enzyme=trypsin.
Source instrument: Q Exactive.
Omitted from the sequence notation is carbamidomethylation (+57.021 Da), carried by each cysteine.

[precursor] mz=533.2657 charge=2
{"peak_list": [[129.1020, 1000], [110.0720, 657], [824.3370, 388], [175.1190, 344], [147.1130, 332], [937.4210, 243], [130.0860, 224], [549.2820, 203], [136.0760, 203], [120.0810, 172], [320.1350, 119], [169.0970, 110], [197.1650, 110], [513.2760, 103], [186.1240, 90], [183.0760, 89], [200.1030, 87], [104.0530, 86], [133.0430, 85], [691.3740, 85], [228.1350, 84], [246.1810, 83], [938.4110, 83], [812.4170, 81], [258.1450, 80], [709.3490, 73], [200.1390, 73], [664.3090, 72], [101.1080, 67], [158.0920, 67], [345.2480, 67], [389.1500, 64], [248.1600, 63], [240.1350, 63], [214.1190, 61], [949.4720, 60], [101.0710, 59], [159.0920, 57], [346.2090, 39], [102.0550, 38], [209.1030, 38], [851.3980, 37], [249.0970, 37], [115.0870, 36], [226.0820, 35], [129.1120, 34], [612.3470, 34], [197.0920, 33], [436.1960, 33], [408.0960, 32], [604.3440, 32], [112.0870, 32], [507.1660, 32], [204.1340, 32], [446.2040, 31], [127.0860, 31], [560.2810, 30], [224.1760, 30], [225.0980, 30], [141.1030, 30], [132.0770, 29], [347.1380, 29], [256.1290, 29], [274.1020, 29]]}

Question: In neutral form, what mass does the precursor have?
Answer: 1064.517 Da, where the mass equals 2 times (m/z − 1.00728).

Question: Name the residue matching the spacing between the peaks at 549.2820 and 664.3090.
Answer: The spacing comes out at 115.0270. That corresponds to aspartate (D), residue mass 115.0269.

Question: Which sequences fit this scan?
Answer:
1. KLCDLCTR | 99%

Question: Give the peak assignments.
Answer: 175.1190 y1; 436.1960 y3; 549.2820 y4; 664.3090 y5; 824.3370 y6; 937.4210 y7; 446.2040 b7++; 158.0920 y1-NH3; 224.1760 b2-H2O; 101.1080 a1; 389.1500 internal LCD; 112.0870 immonium R-NH3; 129.1120 immonium R; 133.0430 immonium C(cam)

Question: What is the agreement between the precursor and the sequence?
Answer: A theoretical m/z of 533.2626 puts the error at +5.8 ppm.

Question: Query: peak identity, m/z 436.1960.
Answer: The ion observed at m/z 436.1960 is y3. It represents the last 3 residues (CTR), charge 1+.

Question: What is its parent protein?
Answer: RING-type E3 ubiquitin transferase (NCU02203, Q7S469), residues 211 to 218.